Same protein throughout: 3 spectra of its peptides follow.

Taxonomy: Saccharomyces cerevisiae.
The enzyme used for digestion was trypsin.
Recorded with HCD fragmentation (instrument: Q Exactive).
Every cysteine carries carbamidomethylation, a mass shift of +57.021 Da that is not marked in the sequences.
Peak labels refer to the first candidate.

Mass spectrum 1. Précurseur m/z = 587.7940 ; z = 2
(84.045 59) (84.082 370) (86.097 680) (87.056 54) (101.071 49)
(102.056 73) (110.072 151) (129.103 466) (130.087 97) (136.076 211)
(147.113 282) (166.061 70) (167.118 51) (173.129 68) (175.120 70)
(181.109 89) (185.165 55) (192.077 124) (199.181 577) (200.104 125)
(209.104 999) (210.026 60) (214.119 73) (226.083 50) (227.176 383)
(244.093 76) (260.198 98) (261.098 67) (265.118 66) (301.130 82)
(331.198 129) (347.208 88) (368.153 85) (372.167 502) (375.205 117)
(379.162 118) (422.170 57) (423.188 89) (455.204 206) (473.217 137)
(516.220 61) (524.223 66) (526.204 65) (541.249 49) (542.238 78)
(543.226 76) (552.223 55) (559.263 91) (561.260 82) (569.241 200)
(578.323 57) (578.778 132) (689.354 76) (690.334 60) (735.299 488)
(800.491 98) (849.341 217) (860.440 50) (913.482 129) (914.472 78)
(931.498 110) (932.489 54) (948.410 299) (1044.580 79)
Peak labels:
imm. E-H2O 84.045
imm. K-NH3 84.082
imm. L/I 86.097
imm. N 87.056
imm. E 102.056
y1-H2O+ 129.103
y1-NH3+ 130.087
y1+ 147.113
a2+ 199.181
b2+ 227.176
y6++ 368.153
y3+ 422.170
y6+ 735.299
y7+ 849.341
y8+ 948.410
Proposed peptides:
- LIVNPSECDK (very high, 99%)

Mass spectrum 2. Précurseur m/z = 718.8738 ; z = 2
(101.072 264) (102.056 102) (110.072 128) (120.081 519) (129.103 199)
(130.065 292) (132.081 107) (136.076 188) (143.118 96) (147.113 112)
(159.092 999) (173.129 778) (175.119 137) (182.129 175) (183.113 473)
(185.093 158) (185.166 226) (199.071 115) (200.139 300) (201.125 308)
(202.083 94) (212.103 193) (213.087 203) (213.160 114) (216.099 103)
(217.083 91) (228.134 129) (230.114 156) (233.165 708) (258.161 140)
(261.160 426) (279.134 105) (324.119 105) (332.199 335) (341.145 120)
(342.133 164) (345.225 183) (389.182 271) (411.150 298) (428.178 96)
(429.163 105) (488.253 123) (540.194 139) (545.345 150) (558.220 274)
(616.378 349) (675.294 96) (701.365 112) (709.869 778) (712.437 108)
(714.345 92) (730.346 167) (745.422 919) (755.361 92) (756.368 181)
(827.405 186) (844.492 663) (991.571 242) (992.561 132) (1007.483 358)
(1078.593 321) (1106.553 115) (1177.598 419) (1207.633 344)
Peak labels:
a1+ 101.072
imm. E 102.056
imm. F 120.081
y1+ 175.119
b2-H2O+ 212.103
b2-NH3+ 213.087
b2+ 230.114
b3-H2O+ 341.145
b3-NH3+ 342.133
y3+ 345.225
b4-H2O+ 428.178
b4-NH3+ 429.163
y5+ 545.345
y6+ 616.378
b6-NH3+ 675.294
prec-H2O++ 709.869
y7+ 745.422
y8+ 844.492
y10+ 1078.593
y11+ 1207.633
Proposed peptides:
- QTESFVEATVLGR (very high, 99%)

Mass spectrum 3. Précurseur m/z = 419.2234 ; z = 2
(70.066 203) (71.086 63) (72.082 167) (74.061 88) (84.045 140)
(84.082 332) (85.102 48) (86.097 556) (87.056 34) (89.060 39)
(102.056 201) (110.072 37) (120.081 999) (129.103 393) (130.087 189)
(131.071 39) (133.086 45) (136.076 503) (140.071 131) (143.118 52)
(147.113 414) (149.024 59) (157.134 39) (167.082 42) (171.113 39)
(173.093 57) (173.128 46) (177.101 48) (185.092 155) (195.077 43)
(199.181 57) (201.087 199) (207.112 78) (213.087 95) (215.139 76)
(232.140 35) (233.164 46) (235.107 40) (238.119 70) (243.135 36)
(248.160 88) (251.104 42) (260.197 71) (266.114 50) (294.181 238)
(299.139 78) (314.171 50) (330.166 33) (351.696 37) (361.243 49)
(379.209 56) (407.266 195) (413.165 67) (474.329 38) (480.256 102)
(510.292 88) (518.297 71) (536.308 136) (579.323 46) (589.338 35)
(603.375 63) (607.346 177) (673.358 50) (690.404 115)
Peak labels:
imm. T 74.061
imm. E-H2O 84.045
imm. K-NH3 84.082
imm. L/I 86.097
a1+ 102.056
imm. F 120.081
y1-H2O+ 129.103
y1-NH3+ 130.087
y1+ 147.113
internal TA 173.093
internal AE 201.087
b2-H2O+ 213.087
internal EL-CO 215.139
internal EL 243.135
y2+ 294.181
internal AEL 314.171
y3+ 407.266
b4-H2O+ 413.165
y4-H2O+ 518.297
y4+ 536.308
y5-H2O+ 589.338
y5+ 607.346
Proposed peptides:
- ETAELFK (very high, 99%)
Probably co-isolated: FSEILTK/2 at m/z 419.24, with b2+ 235.107, y2+ 248.160, y3+ 361.243, y4+ 474.329, y5+ 603.375, y6+ 690.404

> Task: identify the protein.
U3 small nucleolar RNA-associated protein 22 (UTP22, P53254).

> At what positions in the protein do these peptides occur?
ETAELFK (93-99), QTESFVEATVLGR (355-367), LIVNPSECDK (617-626).

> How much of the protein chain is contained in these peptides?
Coverage by residue: 30 of 1237 (2%).